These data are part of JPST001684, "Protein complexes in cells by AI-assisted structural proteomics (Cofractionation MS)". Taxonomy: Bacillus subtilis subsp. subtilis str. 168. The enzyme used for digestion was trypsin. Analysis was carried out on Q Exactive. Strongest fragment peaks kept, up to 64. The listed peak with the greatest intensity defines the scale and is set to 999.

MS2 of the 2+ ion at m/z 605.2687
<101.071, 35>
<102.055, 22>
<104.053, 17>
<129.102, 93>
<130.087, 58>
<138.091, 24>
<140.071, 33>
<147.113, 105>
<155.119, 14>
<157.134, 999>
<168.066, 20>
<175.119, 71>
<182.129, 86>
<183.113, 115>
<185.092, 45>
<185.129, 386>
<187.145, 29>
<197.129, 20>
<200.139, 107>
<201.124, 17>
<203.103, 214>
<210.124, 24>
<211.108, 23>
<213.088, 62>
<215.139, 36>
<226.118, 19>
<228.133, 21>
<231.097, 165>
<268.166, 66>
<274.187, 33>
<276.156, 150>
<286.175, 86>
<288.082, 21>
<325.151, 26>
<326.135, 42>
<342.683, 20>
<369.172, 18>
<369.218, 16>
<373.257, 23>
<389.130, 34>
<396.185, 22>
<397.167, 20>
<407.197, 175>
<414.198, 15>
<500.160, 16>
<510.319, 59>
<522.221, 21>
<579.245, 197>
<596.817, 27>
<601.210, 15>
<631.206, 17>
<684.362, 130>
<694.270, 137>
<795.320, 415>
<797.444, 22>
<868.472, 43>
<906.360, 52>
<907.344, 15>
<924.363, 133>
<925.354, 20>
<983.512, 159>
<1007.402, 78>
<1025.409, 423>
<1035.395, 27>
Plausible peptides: unidentified